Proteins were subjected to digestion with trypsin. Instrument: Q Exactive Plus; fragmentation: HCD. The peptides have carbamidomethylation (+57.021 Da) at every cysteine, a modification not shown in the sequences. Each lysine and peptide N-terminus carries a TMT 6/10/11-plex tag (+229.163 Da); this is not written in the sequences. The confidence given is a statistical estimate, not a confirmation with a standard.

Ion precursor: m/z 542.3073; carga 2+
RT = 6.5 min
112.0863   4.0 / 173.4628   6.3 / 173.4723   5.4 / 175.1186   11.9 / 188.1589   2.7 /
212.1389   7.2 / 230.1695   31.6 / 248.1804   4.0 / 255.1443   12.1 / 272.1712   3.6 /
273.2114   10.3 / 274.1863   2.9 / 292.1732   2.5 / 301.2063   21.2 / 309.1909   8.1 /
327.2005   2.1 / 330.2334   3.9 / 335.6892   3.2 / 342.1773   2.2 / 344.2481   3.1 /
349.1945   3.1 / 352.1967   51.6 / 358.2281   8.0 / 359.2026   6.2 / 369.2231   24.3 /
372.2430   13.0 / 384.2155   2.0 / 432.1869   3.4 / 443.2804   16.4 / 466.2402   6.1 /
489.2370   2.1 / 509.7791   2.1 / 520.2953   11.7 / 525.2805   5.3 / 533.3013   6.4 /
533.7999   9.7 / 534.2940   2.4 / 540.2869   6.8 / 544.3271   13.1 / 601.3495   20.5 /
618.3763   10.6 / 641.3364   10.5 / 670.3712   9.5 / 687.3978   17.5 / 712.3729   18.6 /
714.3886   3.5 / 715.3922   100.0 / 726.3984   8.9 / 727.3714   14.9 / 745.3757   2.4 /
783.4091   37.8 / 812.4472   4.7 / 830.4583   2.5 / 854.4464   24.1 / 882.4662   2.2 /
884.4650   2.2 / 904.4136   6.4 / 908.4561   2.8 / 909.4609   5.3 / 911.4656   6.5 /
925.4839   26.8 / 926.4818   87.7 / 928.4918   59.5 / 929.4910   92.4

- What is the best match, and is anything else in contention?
  AAATGNPPR 0.99

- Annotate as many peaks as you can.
  112.09: imm R-17
175.12: y1
230.17: cleaved tag
255.14: y2-17
272.17: y2
273.21: a1
301.21: b1
344.25: a2
352.20: y3-17
369.22: y3
372.24: b2
443.28: b3
466.24: y4-17
533.30: precursor-18^2+
533.80: precursor-17^2+
540.29: y5
544.33: b4
601.35: b5
641.34: y6
687.40: a6
712.37: y7
715.39: b6
783.41: y8
812.45: b7

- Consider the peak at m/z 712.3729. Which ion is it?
  m/z 712.3729 corresponds to y7, i.e. the last 7 residues (ATGNPPR), charge 1+.